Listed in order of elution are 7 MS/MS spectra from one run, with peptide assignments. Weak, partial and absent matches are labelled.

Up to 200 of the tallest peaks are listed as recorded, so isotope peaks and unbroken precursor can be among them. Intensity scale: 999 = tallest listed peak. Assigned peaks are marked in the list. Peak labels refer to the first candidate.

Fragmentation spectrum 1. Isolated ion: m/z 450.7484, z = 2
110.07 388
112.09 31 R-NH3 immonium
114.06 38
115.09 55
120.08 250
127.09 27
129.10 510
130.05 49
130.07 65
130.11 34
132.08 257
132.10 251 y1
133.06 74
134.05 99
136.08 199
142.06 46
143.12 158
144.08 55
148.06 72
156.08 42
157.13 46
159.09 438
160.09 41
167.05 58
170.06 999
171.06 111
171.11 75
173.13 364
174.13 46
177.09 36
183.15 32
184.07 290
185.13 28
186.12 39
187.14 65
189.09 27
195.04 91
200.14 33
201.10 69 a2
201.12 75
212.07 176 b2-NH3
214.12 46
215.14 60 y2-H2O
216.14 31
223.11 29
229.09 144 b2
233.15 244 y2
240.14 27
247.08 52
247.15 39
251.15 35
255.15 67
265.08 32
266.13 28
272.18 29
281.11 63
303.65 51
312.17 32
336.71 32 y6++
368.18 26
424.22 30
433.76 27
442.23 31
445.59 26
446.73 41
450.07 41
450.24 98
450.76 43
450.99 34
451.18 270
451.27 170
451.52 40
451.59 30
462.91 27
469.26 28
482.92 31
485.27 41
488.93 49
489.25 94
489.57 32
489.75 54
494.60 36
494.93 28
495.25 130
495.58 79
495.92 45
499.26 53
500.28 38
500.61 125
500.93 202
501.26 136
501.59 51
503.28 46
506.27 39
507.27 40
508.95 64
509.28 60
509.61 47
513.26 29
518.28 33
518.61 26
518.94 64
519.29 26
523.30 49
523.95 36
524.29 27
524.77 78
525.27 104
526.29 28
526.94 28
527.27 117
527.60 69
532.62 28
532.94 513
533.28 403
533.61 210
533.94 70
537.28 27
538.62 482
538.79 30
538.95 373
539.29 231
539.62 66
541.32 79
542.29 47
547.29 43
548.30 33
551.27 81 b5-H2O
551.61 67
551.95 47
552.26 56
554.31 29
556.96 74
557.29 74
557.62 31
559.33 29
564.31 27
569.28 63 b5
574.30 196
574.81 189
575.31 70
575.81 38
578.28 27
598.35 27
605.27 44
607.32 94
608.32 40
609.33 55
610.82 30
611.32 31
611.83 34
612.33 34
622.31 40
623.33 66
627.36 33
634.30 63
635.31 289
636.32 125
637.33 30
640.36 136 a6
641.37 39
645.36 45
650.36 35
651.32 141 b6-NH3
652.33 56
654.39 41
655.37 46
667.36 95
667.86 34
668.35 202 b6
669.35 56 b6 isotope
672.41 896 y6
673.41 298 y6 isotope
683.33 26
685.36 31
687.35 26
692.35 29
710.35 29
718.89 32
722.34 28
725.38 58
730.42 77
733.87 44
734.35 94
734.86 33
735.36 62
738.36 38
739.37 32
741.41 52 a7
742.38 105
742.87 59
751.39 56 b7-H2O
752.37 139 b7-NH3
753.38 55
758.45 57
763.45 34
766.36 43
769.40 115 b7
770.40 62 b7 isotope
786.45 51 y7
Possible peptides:
1) NNPRSVTL, probability 0.85

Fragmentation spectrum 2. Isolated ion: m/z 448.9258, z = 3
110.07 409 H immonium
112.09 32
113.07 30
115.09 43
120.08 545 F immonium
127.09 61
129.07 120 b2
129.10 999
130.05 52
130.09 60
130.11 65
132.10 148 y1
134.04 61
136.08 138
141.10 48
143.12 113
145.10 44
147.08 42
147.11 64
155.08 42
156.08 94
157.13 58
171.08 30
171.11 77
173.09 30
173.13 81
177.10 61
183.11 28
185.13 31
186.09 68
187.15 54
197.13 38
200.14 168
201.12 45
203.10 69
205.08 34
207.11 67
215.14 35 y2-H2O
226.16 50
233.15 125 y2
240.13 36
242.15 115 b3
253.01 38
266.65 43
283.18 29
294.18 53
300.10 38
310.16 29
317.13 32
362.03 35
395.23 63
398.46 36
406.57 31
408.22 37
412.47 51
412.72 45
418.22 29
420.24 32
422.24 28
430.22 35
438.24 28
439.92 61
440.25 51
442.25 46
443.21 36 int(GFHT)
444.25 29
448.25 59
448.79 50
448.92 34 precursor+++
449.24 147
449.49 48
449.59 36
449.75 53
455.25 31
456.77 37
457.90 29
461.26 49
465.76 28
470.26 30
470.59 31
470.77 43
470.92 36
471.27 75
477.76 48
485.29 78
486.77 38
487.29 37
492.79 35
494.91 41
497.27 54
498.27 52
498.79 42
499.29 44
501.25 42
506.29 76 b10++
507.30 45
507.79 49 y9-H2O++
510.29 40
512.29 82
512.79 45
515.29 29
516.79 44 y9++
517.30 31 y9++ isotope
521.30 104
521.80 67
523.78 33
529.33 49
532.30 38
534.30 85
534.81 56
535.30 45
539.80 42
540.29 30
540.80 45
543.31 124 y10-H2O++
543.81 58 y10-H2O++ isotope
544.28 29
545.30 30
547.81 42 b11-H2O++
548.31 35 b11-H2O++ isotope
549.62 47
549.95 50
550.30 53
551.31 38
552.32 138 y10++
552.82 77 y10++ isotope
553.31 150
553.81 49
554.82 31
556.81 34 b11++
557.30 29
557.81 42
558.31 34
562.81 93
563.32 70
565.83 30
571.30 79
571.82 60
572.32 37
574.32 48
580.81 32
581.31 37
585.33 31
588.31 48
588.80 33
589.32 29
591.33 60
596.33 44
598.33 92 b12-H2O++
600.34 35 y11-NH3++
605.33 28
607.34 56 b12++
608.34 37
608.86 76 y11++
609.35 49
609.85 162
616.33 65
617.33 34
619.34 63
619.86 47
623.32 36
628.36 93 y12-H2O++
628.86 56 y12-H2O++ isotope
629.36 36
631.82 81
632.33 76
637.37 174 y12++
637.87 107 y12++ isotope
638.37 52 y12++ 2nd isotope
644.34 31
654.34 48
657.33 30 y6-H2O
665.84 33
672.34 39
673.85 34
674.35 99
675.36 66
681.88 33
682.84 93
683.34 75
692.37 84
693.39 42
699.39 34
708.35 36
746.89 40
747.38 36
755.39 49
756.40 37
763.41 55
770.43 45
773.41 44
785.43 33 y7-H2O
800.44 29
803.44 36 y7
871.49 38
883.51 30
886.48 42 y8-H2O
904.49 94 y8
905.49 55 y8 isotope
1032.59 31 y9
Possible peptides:
1) AGLAKTKGFHTTI, probability 0.98

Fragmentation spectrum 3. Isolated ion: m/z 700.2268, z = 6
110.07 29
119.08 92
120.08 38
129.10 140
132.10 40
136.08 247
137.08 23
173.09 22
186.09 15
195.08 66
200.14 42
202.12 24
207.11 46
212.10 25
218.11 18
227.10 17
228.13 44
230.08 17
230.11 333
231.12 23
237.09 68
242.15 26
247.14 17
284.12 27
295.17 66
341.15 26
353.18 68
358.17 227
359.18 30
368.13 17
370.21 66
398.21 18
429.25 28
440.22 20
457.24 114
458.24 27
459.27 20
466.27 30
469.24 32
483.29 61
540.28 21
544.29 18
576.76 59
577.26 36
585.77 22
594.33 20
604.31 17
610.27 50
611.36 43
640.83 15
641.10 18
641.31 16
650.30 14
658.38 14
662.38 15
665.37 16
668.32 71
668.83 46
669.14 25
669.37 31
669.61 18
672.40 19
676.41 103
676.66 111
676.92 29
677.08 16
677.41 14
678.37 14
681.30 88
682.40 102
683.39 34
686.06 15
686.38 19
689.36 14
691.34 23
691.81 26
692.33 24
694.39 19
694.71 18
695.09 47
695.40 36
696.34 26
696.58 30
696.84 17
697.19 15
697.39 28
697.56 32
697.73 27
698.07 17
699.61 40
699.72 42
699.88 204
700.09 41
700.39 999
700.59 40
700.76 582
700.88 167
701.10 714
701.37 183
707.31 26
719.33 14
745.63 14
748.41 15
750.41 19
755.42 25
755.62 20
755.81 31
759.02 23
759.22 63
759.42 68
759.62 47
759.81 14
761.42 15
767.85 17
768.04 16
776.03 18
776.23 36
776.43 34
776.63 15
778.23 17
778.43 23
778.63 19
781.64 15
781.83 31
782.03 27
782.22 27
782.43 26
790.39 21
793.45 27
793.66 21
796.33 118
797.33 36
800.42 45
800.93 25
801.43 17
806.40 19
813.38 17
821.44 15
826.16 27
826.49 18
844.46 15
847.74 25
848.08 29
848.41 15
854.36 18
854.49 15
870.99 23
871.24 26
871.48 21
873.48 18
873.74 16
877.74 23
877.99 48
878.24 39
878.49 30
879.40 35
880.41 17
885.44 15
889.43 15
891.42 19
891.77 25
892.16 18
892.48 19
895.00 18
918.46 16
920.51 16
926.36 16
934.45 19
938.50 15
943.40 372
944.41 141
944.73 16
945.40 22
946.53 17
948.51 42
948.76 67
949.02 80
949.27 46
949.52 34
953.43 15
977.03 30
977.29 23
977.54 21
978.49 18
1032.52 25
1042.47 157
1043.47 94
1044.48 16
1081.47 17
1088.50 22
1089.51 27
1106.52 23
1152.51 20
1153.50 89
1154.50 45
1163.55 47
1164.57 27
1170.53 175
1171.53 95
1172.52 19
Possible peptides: no peptide assigned

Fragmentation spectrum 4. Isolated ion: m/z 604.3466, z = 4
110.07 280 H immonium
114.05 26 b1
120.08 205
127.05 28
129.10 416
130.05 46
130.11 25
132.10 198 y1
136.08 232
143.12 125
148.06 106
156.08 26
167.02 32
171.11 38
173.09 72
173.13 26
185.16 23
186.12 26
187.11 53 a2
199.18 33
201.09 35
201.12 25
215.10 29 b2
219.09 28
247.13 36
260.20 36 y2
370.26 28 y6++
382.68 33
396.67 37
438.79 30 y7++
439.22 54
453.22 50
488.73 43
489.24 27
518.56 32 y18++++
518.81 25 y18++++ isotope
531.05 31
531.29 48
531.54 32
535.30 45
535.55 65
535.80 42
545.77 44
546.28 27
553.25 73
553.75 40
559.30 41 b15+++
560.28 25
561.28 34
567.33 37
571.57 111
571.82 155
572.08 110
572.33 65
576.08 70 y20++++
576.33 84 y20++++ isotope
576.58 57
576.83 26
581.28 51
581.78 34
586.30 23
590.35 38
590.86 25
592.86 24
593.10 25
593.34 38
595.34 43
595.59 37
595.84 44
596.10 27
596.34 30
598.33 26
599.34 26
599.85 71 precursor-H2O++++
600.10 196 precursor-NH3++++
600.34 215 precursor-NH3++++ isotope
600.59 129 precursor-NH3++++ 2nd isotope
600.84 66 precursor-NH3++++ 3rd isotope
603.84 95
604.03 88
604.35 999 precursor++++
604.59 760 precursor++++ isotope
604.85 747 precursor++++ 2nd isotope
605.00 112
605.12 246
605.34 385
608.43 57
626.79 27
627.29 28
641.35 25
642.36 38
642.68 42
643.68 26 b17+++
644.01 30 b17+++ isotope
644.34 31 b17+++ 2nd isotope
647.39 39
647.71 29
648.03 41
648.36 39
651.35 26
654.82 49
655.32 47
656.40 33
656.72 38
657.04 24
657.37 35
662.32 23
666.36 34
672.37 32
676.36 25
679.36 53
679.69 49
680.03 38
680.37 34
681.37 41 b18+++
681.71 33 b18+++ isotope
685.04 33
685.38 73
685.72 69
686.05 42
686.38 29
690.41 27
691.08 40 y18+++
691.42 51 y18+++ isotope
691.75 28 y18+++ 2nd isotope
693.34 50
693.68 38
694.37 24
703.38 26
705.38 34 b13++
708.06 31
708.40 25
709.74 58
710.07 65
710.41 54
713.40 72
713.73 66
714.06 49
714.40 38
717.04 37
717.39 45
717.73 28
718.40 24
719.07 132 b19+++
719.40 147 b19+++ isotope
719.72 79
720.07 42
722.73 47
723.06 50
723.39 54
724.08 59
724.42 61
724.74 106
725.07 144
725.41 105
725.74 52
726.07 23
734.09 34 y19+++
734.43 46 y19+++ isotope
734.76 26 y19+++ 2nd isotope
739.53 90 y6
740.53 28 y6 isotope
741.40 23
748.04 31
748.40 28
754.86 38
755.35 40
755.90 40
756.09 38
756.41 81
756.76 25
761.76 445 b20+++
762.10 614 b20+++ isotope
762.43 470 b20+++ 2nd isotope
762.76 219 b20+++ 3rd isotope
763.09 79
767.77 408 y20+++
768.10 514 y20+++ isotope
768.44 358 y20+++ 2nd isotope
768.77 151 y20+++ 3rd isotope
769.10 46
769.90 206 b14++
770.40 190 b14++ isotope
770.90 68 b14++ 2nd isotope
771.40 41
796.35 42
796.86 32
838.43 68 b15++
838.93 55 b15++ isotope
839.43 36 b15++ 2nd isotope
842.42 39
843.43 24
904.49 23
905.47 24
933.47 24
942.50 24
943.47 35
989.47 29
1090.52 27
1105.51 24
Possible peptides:
1) (+42.01)-ATESPATRRVQVAEHPRLLKL, probability 0.90

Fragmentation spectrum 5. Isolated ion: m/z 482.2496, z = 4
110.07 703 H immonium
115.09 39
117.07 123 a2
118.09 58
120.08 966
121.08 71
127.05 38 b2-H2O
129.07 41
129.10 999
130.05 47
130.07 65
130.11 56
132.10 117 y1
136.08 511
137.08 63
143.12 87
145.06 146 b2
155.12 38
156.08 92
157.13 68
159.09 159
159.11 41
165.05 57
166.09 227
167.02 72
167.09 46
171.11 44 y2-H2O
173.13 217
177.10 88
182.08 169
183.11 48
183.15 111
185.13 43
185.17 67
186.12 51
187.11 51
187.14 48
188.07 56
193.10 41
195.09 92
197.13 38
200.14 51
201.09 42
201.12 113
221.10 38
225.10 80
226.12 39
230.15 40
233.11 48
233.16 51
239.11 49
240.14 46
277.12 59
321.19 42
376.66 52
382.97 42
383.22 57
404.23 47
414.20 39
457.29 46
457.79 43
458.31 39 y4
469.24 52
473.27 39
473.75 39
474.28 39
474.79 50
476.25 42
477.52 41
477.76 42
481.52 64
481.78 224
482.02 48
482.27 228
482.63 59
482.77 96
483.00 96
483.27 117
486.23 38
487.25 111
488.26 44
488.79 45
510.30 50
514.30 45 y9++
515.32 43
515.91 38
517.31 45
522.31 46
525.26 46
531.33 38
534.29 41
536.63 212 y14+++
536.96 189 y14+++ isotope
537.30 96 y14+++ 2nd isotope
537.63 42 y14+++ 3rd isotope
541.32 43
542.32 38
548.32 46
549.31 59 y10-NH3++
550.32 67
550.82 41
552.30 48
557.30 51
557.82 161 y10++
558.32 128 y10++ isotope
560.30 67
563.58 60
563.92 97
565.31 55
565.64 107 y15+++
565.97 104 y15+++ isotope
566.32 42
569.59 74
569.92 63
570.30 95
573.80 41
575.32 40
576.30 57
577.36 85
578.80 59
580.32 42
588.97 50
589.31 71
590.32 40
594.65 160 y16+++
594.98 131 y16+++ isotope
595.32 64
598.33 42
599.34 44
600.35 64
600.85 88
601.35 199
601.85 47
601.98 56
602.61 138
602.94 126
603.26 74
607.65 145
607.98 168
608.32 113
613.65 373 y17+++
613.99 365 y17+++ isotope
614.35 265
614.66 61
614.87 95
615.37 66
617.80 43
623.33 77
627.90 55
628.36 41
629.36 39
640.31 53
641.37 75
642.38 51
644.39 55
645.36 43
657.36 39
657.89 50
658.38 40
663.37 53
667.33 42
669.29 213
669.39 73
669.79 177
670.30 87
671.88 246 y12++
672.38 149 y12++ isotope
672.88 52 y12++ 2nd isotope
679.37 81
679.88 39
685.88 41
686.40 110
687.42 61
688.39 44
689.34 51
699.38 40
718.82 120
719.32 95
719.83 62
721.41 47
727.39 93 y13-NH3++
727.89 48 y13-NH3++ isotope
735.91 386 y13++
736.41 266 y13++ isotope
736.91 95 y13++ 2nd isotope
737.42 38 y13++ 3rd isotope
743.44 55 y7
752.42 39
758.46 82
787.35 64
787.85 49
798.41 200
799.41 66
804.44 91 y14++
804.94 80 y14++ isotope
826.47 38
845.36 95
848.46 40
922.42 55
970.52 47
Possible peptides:
1) SGSSHQDLSQRVADRLGL, probability 0.95

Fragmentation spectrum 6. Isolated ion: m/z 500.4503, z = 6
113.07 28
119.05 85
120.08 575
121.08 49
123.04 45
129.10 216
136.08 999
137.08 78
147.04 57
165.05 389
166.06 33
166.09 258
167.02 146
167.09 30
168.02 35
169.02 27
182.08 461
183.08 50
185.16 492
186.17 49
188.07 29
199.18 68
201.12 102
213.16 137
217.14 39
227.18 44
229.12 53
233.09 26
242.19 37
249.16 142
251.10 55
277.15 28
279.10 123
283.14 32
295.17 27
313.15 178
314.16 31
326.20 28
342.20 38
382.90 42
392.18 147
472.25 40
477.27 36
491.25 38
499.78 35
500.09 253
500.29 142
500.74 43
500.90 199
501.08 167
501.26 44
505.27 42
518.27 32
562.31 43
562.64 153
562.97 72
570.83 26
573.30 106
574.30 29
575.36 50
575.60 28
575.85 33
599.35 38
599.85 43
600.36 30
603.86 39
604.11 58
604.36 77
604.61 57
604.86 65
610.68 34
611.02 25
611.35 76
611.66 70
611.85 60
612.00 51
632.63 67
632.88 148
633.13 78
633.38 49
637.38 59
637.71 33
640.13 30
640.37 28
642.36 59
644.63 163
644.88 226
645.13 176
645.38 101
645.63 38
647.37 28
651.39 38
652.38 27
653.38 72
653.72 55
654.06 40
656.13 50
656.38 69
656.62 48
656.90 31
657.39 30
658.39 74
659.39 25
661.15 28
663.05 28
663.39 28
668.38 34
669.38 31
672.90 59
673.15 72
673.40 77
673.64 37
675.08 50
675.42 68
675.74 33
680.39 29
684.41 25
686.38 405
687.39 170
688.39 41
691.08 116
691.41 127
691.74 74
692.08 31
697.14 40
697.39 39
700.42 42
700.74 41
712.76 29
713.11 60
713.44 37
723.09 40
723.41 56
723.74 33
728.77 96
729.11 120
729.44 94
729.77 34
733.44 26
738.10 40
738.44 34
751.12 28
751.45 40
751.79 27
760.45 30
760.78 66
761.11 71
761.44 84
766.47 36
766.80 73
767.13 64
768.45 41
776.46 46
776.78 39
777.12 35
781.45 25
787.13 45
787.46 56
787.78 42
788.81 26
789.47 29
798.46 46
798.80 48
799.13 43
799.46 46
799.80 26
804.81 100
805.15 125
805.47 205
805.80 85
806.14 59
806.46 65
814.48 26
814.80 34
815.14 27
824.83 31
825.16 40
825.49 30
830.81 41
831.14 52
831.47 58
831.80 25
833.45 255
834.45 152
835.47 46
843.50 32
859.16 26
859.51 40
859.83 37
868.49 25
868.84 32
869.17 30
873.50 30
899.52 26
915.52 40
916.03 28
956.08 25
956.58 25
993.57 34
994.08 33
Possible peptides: unassigned

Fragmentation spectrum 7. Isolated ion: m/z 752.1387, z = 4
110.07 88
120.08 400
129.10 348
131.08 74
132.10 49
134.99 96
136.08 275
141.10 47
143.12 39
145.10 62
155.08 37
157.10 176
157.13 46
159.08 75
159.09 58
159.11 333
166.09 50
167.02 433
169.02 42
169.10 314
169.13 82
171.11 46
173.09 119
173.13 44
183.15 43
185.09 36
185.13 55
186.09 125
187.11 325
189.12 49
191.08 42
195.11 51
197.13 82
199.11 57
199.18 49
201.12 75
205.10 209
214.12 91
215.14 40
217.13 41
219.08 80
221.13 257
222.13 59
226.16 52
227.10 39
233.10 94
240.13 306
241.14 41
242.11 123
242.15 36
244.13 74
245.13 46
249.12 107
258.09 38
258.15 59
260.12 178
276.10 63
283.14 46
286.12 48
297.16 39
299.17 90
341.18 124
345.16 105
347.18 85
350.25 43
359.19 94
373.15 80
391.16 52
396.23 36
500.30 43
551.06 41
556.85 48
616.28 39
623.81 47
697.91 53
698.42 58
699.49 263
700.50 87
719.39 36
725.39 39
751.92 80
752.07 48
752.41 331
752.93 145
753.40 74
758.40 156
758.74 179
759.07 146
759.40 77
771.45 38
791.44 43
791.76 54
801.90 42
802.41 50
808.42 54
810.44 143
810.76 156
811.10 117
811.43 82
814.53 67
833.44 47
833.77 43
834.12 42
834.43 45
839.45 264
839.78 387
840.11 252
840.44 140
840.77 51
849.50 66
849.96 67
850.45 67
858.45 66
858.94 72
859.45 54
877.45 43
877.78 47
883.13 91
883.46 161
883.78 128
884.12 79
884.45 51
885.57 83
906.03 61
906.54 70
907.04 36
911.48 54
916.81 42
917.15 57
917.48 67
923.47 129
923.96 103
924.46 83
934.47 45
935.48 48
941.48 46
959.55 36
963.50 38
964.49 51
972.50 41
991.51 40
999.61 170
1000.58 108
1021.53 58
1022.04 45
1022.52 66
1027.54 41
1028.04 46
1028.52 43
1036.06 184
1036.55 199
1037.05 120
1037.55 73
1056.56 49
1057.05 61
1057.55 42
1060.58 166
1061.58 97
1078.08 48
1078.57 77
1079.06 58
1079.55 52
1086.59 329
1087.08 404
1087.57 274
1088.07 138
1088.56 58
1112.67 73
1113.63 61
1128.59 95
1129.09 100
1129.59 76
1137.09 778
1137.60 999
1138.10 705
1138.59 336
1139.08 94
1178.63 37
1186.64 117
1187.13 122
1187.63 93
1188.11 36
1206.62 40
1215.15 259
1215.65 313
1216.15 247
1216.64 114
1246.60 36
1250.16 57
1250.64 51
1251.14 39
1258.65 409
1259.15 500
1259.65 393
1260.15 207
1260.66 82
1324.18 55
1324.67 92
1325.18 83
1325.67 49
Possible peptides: no peptide assigned

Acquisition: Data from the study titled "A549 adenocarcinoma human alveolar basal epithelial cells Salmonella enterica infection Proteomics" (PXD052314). Organisms in this study: Escherichia coli and Homo sapiens. These peptides were analyzed without prior protease digestion. Instrument and fragmentation method: Orbitrap Exploris 480, HCD.